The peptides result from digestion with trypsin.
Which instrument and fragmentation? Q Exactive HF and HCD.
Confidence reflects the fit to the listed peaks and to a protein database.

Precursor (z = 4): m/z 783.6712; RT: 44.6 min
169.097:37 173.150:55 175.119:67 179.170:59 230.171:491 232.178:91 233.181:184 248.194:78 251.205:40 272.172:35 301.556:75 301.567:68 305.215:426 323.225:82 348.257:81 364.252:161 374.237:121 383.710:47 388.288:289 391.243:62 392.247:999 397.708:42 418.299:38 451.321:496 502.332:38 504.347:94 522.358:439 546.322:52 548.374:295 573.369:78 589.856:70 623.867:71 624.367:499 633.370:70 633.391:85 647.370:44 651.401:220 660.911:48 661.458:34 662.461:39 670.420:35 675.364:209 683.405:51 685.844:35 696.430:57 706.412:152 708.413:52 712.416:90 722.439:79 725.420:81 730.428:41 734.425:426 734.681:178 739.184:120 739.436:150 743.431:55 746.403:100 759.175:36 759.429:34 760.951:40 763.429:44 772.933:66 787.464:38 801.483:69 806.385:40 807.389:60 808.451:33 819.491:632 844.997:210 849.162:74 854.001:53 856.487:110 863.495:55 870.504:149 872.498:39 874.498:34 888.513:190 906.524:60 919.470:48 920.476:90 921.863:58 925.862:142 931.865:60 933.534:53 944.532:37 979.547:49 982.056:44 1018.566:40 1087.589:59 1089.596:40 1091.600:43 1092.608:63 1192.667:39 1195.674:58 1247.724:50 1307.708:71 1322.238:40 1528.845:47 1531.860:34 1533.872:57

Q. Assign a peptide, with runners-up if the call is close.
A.
- [+304.2071]-SPGEAK[+304.2071]S[+79.9663]PAEAK[+304.2071]S[+79.9663]PAEAK[+304.2071] [0.99]

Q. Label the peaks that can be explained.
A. PA internal at 169.097, whole tag at 305.215, a1 at 364.252, b1 at 392.247, y1 at 451.321, y2-H2O at 504.347, y2 at 522.358, b3 at 546.322, b6^2+ at 589.856, b7-H3PO4^2+ at 624.367, y3-H2O at 633.391, a4 at 647.370, y3 at 651.401, y7-H3PO4^2+ at 660.911, b4 at 675.364, y8-H3PO4^2+ at 696.430, b9-H3PO4^2+ at 708.413, y4 at 722.439, b5 at 746.403, precursor-H3PO4^4+ at 759.175, precursor-H3PO4^4+ 13C at 759.429, y9-H3PO4^2+ at 760.951, b10-H3PO4^2+ at 772.933, PGEAK[+304.2071] internal at 787.464, y5-H2O at 801.483, b11-H3PO4^2+ at 808.451, y5 at 819.491, y11-H3PO4^2+ at 844.997, y6-H3PO4 at 888.513, b7-H3PO4 at 1247.724